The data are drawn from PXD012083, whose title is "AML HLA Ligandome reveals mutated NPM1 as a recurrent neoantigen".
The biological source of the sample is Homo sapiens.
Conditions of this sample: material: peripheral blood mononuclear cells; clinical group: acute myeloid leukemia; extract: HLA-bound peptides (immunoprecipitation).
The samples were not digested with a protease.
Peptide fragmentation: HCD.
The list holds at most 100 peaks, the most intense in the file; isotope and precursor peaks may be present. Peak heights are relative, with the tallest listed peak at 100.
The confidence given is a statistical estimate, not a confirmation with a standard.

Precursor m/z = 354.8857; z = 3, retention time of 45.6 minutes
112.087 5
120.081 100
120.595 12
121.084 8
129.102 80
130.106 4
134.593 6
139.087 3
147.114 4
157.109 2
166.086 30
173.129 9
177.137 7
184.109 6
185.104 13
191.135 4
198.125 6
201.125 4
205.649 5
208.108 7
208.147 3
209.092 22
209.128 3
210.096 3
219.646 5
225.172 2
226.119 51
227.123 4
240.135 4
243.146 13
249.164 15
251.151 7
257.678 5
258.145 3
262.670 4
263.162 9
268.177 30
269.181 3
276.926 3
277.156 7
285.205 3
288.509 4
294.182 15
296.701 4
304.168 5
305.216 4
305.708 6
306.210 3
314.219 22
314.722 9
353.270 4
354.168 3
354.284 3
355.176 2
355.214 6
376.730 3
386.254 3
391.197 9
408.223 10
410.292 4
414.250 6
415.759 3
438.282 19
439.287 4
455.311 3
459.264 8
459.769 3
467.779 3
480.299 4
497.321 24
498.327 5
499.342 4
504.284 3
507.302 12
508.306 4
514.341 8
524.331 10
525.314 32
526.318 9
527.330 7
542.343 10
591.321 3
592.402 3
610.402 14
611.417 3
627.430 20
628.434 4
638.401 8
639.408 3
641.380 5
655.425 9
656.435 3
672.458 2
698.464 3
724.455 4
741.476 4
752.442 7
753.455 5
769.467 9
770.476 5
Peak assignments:
- y1 +F, 166.09
- y2 +K, 294.18
- y3 +N, 408.22
- y8^2, 467.78
- b2 +KR, 285.21
- b4 +LG, 455.31
- b5 +S, 542.34
- b6 +L, 655.43
- b7 +N, 769.47
- y2-NH3, 277.16
- y3-NH3, 391.20
- y4-NH3, 504.28
- y5-NH3, 591.32
- y8-NH3^2, 459.26
- b2-NH3, 268.18
- b2-NH3^2, 134.59
- b3-NH3^2, 191.14
- b4-NH3, 438.28
- b4-NH3^2, 219.65
- b5-H2O, 524.33
- b5-NH3, 525.31
- b5-H2O^2, 262.67
- b5-NH3^2, 263.16
- b6-NH3, 638.40
- b7-NH3, 752.44
- b7-NH3^2, 376.73
- a6, 627.43
- a7, 741.48
- int. SL-CO, 173.13
- int. SL, 201.13
- int. LGS-H2O, 240.14
- int. NK, 243.15
- int. LGS, 258.15
- Imm-R-NH3, 112.09
- Imm-F, 120.08
- Imm-F iso1, 121.08
- b2-NH3 iso1, 269.18
- b4-NH3 iso1, 439.29
- y8-NH3^2 iso1, 459.77
- b5-NH3 iso1, 526.32
- a6 iso1, 628.43
- b6-NH3 iso1, 639.41
- b7 iso1, 770.48
Candidates: {"KRLGSLNKF": 0.99}
Elemental formula: C48H83N15O12
Precursor mass error: +0.7 ppm
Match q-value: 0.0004
Protein's organism: Homo sapiens
Precursor neutral mass: 1061.635 Da